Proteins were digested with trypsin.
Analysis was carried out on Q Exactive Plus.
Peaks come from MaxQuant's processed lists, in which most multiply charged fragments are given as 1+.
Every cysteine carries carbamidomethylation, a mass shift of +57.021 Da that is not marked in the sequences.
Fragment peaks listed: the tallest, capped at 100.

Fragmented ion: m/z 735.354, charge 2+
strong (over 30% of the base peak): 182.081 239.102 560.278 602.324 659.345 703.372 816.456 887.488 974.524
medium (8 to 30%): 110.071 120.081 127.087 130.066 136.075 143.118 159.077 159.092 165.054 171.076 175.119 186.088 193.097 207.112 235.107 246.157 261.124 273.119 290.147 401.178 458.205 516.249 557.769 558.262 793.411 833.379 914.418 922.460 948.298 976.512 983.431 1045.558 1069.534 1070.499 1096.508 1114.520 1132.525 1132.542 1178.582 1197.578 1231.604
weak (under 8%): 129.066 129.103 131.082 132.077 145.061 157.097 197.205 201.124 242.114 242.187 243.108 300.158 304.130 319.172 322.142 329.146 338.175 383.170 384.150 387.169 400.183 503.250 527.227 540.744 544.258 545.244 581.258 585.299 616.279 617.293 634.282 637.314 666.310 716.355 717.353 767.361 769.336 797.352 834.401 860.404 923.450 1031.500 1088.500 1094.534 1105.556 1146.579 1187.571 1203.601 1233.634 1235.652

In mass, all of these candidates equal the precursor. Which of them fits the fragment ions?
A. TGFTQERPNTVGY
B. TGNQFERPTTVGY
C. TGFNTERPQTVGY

Which one? B, TGNQFERPTTVGY. Ion types: b and y; matched: 8 for A, 16 for B and 8 for C.

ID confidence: 0.99
Interpreted peaks:
- 239.10: y2
- 182.08: y1
- 1069.53: y9
- 136.08: imm. Y
- 922.46: y8
- 833.38: b7
- 1197.58: y10
- 1114.52: b10-H2O
- 557.77: b10-H2O^2+
- 120.08: imm. F
- 273.12: b3
- 159.08: b2
- 1132.54: b10
- 1231.60: b11
- 793.41: y7
- 558.26: b10-NH3^2+
- 401.18: b4
- 516.25: b9^2+
- 637.31: y6
- 131.08: a2
- 1031.50: b9
- 338.18: y3
- 384.15: b4-NH3
- 383.17: b4-H2O